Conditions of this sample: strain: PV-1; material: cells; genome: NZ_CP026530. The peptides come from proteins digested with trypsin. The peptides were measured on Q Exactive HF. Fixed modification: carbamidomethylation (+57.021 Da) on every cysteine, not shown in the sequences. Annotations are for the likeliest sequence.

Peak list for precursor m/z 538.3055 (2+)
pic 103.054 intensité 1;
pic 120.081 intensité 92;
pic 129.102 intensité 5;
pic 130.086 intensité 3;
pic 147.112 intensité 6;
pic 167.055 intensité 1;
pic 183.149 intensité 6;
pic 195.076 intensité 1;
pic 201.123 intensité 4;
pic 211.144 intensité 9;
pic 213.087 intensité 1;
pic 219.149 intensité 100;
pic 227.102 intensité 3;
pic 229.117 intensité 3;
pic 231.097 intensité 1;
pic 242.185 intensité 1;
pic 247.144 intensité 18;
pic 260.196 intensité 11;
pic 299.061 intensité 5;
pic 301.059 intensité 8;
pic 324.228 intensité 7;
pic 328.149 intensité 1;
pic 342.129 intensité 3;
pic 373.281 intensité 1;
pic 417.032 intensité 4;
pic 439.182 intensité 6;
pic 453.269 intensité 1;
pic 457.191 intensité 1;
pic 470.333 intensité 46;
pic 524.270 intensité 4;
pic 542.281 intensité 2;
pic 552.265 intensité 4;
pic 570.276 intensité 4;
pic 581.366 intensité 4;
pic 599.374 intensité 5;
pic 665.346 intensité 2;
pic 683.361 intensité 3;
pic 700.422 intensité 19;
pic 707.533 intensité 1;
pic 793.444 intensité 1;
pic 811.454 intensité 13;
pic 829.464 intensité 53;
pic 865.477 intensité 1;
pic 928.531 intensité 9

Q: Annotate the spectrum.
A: 147.112 [y1]; 260.196 [y2]; 373.281 [y3]; 470.333 [y4]; 599.374 [y5]; 700.422 [y6]; 829.464 [y7]; 928.531 [y8]; 247.144 [b2]; 129.102 [y1-18]; 130.086 [y1-17]; 242.185 [y2-18]; 581.366 [y5-18]; 811.454 [y7-18]; 219.149 [a2]; 183.149 [internal-PL-28]; 201.123 [internal-VE-28]; 211.144 [internal-PL]; 213.087 [internal-ET-18]; 227.102 [internal-EP]; 229.117 [internal-VE]; 231.097 [internal-ET]; 324.228 [internal-PLL]; 328.149 [internal-TEP]; 453.269 [internal-EPLL]; 457.191 [internal-ETEP]; 120.081 [immonium F]

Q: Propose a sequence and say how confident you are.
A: FVETEPLLK (99%)

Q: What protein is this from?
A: Alkyl hydroperoxide reductase C (NAMH_0546, B9L8K4, Nautilia profundicola), residues 115 to 123.

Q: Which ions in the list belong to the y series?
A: y1, y2, y3, y4, y5, y6, y7 and y8.

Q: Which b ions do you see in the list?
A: b2.